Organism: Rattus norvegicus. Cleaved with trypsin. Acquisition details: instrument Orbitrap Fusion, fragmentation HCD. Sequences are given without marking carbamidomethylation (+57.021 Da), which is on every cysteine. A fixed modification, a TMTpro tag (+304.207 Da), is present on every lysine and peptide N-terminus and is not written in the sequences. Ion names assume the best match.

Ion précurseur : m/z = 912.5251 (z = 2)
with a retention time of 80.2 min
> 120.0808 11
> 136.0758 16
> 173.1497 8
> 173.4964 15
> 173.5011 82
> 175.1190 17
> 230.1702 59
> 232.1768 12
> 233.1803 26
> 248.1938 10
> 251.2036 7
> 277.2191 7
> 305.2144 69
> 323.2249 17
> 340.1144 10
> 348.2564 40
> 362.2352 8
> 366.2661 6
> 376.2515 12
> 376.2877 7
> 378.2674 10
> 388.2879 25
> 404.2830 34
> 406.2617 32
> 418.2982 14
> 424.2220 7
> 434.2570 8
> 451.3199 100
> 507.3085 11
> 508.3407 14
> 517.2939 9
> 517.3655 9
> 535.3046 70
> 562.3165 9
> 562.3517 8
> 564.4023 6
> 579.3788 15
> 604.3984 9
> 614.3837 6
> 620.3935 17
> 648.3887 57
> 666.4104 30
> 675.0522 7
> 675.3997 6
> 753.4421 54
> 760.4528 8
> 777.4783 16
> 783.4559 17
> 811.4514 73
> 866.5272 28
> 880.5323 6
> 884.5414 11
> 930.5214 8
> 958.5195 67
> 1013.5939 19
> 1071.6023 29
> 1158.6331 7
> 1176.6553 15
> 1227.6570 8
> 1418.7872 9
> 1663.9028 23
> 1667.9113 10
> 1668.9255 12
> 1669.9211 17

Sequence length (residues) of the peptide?
10 residues long.

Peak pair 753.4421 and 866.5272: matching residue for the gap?
The observed gap, 113.0851, agrees with the residue mass of leucine or isoleucine (L/I), 113.0841.

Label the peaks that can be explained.
451.3199 y1
811.4514 b4
535.3046 b2
305.2144 whole tag
958.5195 b5
648.3887 b3
753.4421 y4
406.2617 b1
666.4104 y3
1071.6023 b6
866.5272 y5
1013.5939 y6
620.3935 a3
783.4559 a4
136.0758 imm(Y)
1176.6553 y7
579.3788 y2
120.0808 imm(F)
378.2674 a1
1418.7872 y9
517.2939 b2-H2O
930.5214 a5
562.3517 y2-NH3
1227.6570 b8-H2O
1158.6331 b7
424.2220 internal LYF

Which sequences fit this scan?
TELYFLSSQK (almost certain)

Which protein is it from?
ubiquitinyl hydrolase 1 (Usp32, A0ABK0LXJ2), residues 1157 to 1166; the same sequence is also encoded elsewhere (other genes: 1).